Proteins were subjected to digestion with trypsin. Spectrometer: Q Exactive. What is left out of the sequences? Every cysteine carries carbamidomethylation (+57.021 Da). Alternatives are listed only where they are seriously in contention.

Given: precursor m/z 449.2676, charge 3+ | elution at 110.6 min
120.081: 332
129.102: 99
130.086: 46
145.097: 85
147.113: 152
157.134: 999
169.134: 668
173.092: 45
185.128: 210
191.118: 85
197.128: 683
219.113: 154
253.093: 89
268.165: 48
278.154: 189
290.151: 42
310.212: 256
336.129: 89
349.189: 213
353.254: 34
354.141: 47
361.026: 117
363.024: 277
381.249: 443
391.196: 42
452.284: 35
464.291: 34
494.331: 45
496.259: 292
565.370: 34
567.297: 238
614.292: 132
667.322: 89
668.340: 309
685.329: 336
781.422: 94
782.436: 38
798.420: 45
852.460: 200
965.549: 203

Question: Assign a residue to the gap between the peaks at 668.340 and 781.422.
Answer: Observed difference: 113.082. Matching residue: leucine or isoleucine (L/I). Residue mass: 113.084.

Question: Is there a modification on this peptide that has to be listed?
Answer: No.

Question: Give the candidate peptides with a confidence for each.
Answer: AIPVIAITAFAMK
Probability correct: 0.99

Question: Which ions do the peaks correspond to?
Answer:
157.134: a2
197.128: int. PV
169.134: int. PV-CO
381.249: b4
120.081: imm F
668.340: y6
496.259: y4
310.212: int. IPV
567.297: y5
349.189: y3
185.128: b2
965.549: y9
852.460: y8
278.154: y2
219.113: int. AF
147.113: y1
129.102: y1-H2O
781.422: y7
191.118: int. AF-CO
145.097: int. TA-CO
130.086: y1-NH3
494.331: b5
173.092: int. TA
290.151: int. AFA
391.196: int. TAFA
353.254: a4
565.370: b6

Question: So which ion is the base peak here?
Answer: The peak at m/z 157.134 is assigned to a2, which represents the first 2 residues (AI), charge 1+, minus CO.

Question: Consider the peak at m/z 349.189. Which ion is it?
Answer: The ion y3 gives the peak at m/z 349.189; it corresponds to the last 3 residues (AMK), charge 1+.